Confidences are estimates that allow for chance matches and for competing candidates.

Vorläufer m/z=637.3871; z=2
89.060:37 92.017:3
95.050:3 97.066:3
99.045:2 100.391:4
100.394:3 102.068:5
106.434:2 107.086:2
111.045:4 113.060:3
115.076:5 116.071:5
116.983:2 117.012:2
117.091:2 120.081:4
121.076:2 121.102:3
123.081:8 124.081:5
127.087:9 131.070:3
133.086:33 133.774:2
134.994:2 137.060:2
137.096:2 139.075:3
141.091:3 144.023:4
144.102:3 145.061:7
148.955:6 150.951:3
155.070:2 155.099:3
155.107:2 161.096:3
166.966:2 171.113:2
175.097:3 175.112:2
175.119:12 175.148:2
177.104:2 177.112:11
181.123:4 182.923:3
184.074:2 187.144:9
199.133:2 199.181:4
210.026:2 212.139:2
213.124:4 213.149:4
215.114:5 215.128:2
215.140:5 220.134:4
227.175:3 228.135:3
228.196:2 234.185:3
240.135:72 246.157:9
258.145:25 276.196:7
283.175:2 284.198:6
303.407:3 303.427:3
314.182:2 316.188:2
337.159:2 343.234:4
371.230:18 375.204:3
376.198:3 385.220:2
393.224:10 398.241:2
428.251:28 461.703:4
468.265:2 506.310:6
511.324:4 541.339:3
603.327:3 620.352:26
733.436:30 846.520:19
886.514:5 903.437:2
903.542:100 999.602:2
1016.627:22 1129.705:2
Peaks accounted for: 175.12: y1 +R; 246.16: y2 +A; 393.22: y3 +F; 506.31: y4 +L; 620.35: y5 +N; 733.44: y6 +L; 846.52: y7 +L; 903.54: y8 +G; 1016.63: y9 +L; 1129.71: y10 +L; 145.06: b1 +(carb)-T; 258.15: b2 +L; 371.23: b3 +L; 428.25: b4 +G; 541.34: b5 +L; 376.20: y3-NH3; 603.33: y5-NH3; 886.51: y8-NH3; 999.60: y9-NH3; 240.14: b2-H2O; 343.23: a3; 171.11: internal-LG; 199.18: internal-LL-CO; 227.18: internal-LL; 228.14: internal-LN; 284.20: internal-LLG; 375.20: internal-NLF; 398.24: internal-GLLN; 120.08: immonium F
Peptide call: (carb)-TLLGLLNLFAR, fairly confident, 90%
PTMs: carbamylation on the N-terminus; Elemental formula: C59H100N16O15; Share of listed intensity explained: 59%; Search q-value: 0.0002; Source protein: phenylalanine--tRNA ligase (pheS, A0A0S4KSV1); Position in protein: 417-427; Organism: Candidatus Nitrospira; Order taken from the database: none

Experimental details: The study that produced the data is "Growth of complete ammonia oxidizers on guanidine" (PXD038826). Sample species: Candidatus Nitrospira inopinata. Digested with trypsin. Fragment spectra were generated by HCD and measured on Q Exactive HF.